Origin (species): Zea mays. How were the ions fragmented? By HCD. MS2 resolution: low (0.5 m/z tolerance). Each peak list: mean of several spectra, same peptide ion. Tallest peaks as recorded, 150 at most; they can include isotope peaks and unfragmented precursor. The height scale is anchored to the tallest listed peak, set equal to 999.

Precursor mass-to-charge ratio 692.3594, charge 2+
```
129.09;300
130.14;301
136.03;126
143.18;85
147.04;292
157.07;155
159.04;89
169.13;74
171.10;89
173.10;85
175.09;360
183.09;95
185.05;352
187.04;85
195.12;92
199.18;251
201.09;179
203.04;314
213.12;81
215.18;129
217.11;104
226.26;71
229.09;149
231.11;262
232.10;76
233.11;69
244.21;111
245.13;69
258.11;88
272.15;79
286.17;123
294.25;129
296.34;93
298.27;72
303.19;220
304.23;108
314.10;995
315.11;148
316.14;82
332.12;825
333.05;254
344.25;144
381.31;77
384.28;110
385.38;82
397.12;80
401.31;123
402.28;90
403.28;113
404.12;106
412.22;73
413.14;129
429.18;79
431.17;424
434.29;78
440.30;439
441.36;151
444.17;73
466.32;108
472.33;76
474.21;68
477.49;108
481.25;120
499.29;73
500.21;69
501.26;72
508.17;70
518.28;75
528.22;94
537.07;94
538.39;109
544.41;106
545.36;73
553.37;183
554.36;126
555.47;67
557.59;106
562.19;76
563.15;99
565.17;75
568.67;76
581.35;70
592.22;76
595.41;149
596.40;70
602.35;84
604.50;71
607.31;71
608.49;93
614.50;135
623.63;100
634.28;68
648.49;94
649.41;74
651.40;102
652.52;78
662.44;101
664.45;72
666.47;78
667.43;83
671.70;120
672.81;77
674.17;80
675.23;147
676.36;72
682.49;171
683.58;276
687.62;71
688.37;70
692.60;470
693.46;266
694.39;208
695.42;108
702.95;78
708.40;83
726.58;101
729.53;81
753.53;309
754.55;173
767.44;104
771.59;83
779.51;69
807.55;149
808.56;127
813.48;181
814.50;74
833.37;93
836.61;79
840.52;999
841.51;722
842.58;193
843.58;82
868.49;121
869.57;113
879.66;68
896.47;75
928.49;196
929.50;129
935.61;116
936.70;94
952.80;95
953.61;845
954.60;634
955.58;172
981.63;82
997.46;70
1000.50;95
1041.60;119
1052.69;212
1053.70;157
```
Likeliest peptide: DSEVLSAEIHGVK, 99%
Elemental formula: C59H98N16O22
Monoisotopic mass: 1382.7042 Da
Intensity explained: 41%
Bonds covered: 10 of 12
Order taken from the database: D1-S2, G11-V12
Peak assignments:
mz,ion
840.52,y8
314.10,b3-H2O
953.61,y9
332.12,b3
954.60,y9 isotope
440.30,y4
431.17,b4
175.09,a2
185.05,b2-H2O
203.04,b2
753.53,y7
130.14,y1-NH3
129.09,y1-H2O
147.04,y1
683.58,precursor-H2O^2
303.19,y3
1052.69,y10
553.37,y5
754.55,y7 isotope
682.49,y6
1053.70,y10 isotope
441.36,y4 isotope
413.14,b4-H2O
286.17,y3-NH3
477.49,y9^2
544.41,b5
664.45,y6-H2O